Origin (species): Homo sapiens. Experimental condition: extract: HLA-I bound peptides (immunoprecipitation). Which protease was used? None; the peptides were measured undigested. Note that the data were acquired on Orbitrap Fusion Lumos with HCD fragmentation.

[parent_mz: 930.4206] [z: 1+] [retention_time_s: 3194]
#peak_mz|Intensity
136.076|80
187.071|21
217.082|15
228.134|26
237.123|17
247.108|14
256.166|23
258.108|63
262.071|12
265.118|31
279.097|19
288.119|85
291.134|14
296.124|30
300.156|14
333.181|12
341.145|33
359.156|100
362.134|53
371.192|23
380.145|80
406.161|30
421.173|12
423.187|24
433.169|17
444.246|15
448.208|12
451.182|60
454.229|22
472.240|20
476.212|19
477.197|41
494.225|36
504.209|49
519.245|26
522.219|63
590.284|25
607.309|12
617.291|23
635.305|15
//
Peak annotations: y2 (296.124), b2 (265.118), b3 (380.145), b4 (451.182), b5 (522.219), b6 (635.305), b4-H2O (433.169), b5-H2O (504.209), b6-H2O (617.291), a2 (237.123), a4 (423.187), a5 (494.225), a6 (607.309), int(AAL) (256.166), int(DAA) (258.108), int(TDA) (288.119), int(TDAA) (359.156), int(DAAL) (371.192), imm. Y (136.076)
First choice: YTDAALNY
Confidence: confident
Modified residues: none
Elemental formula: C42H59N9O15
Calculated monoisotopic mass: 929.4131 Da
Share of listed intensity explained: 65%
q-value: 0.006
Protein match: Tetratricopeptide repeat protein 21B (TTC21B, Q7Z4L5)
Location: 1247-1254
Species: Homo sapiens
Measured neutral mass: 929.413 Da